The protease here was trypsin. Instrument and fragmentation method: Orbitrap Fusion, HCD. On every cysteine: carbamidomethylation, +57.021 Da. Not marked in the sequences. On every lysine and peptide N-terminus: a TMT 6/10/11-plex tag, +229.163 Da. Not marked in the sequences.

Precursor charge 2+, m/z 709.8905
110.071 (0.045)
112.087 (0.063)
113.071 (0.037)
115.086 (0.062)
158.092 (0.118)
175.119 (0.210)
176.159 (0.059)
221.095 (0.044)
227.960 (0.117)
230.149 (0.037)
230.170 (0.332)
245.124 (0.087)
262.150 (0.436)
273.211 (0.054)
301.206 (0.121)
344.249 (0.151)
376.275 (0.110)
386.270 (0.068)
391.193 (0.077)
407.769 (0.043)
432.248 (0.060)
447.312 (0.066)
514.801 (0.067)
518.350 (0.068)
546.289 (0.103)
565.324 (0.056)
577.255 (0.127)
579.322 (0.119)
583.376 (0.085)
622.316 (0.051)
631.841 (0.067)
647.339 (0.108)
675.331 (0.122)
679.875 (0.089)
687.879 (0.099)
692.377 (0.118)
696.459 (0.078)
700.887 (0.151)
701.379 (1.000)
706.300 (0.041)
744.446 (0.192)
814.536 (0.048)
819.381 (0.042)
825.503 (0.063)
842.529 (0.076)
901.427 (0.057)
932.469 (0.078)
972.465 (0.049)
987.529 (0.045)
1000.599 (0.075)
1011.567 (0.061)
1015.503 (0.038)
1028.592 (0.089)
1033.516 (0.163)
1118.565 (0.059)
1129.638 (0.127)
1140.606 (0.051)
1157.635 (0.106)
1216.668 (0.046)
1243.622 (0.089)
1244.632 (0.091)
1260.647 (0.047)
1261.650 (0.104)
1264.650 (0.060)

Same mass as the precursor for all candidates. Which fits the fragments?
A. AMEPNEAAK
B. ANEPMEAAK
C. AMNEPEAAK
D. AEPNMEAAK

Choice C, AMNEPEAAK. b and y ions matched: 9 for A, 7 for B, 12 for C and 7 for D.

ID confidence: firm
Fragment ions: 376.275 [y1] | 447.312 [y2] | 518.350 [y3] | 744.446 [y5] | 987.529 [y7] | 1118.565 [y8] | 301.206 [b1] | 432.248 [b2] | 546.289 [b3] | 675.331 [b4] | 901.427 [b6] | 972.465 [b7] | 273.211 [a1] | 647.339 [a4] | 700.887 [parent-18^2] | 701.379 [parent-17^2] | 230.170 [whole tag]